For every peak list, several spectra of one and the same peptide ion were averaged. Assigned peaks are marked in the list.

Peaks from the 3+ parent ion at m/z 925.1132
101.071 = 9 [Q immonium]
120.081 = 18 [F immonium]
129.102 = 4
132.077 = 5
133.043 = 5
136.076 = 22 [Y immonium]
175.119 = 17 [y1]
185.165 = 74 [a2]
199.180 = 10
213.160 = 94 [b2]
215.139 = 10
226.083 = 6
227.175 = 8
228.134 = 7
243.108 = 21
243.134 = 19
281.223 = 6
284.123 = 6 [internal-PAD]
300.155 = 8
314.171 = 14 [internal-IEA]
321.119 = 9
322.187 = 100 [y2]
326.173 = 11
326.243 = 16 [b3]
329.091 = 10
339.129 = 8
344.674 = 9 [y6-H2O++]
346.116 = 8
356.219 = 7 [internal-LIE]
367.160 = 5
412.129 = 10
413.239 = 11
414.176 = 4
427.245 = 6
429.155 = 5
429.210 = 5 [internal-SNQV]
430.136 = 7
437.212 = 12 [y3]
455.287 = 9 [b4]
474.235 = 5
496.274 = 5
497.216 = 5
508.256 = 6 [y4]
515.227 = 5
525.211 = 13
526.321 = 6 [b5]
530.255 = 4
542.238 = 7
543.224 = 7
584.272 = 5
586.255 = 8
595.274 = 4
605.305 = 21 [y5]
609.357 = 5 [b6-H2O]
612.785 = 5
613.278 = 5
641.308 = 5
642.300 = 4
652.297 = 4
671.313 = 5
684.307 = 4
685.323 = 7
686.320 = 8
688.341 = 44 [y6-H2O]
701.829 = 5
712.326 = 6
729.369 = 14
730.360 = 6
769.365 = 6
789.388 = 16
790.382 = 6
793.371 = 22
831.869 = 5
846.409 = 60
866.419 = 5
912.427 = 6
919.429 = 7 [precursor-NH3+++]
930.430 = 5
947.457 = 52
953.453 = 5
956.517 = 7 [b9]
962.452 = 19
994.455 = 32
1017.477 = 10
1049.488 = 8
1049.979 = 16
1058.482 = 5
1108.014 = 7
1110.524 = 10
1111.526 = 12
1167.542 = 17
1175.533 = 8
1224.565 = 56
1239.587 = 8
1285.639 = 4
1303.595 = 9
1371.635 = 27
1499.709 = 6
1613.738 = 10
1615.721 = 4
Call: VLIEATSNQVNQFGGY[+57.0215]TGMTPADFR
Confidence in the match: 0.90
PTMs: carbamidomethylation on Y16 | Molecular formula: C121H185N33O40S | Monoisotopic mass: 2772.3177 Da | Intensity explained: 38%

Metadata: Material from Escherichia coli was analysed. The technique used to fragment the peptides was HCD.